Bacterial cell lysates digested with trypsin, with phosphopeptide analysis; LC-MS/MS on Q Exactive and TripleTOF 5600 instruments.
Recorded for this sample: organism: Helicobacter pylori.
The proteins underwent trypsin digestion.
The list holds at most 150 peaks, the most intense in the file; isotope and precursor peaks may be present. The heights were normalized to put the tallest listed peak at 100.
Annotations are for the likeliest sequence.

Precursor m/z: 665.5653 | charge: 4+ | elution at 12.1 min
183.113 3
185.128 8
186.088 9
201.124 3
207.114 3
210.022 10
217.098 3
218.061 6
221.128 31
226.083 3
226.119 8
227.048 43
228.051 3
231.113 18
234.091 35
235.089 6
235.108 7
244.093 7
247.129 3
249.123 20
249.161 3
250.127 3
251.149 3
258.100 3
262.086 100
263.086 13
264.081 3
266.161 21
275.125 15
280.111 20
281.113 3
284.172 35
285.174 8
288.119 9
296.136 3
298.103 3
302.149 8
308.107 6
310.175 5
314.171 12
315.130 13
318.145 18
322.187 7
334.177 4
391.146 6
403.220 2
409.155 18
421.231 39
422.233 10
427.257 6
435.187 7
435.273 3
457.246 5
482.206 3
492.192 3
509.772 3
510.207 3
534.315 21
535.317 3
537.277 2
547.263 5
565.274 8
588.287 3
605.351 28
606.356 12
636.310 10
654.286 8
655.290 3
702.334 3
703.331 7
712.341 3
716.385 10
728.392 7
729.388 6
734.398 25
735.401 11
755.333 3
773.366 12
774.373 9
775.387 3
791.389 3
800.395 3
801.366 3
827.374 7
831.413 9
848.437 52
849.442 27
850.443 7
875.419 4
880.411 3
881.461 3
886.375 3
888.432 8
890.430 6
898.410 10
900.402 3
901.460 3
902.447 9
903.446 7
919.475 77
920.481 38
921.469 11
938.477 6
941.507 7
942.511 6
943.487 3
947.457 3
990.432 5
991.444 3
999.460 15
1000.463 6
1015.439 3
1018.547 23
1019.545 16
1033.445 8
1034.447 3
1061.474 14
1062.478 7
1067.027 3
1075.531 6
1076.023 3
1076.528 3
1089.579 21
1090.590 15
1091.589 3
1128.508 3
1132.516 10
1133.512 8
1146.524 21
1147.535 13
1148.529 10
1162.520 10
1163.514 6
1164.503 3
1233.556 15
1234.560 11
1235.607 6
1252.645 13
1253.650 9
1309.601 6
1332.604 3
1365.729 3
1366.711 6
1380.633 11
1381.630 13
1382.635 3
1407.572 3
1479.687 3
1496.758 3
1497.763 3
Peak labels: 185.128 [internal-AL]; 186.088 [internal-AN]; 207.114 [internal-YA-CO]; 221.128 [internal-FT-CO]; 226.083 [internal-NE-H2O]; 231.113 [internal-FT-H2O]; 234.091 [a2]; 235.108 [internal-YA]; 244.093 [internal-NE]; 247.129 [internal-HH-CO]; 249.123 [internal-FT]; 250.127 [internal-FT 13C]; 251.149 [internal-LH]; 262.086 [b2]; 263.086 [b2 13C]; 266.161 [y2-H2O]; 275.125 [internal-HH]; 280.111 [internal-C(+57.02)F-CO]; 281.113 [internal-C(+57.02)F-CO 13C]; 284.172 [y2]; 285.174 [y2 13C]; 288.119 [internal-TAD]; 296.136 [internal-TGH]; 308.107 [internal-C(+57.02)F]; 314.171 [internal-EAL]; 315.130 [internal-ANE]; 322.187 [internal-ALH]; 334.177 [internal-YAV]; 391.146 [b3-H2O]; 403.220 [y3-H2O]; 409.155 [b3]; 421.231 [y3]; 422.233 [y3 13C]; 435.187 [internal-FTAD]; 482.206 [a4]; 492.192 [b4-H2O]; 509.772 [y9++]; 510.207 [b4]; 534.315 [y4]; 535.317 [y4 13C]; 605.351 [y5]; 606.356 [y5 13C]; 716.385 [y6-H2O]; 734.398 [y6]; 735.401 [y6 13C]; 831.413 [y7-NH3]; 848.437 [y7]; 849.442 [y7 13C]; 850.443 [y7 13C2]; 901.460 [y8-H2O]; 902.447 [y8-NH3]; 903.446 [y8-NH3 13C]; 919.475 [y8]; 920.481 [y8 13C]; 921.469 [y8 13C2]; 1018.547 [y9]; 1019.545 [y9 13C]; 1075.531 [y20++]; 1076.023 [y20++ 13C]; 1076.528 [y20++ 13C2]; 1089.579 [y10]; 1090.590 [y10 13C]; 1091.589 [y10 13C2]; 1235.607 [y11-NH3]; 1252.645 [y11]; 1253.650 [y11 13C]; 1365.729 [y12]; 1496.758 [y13]; 1497.763 [y13 13C]
Proposed peptide: TC(+57.02)FTADATGHTMLYAVANEALHHK
Confidence: high
Modified residues: carbamidomethylation on C2 | Intensity explained: 65% | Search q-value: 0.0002 | Protein match: Fumarate reductase flavoprotein subunit (frdA, O06913) | Protein positions: 149-172 | Precursor neutral mass: 2658.232 Da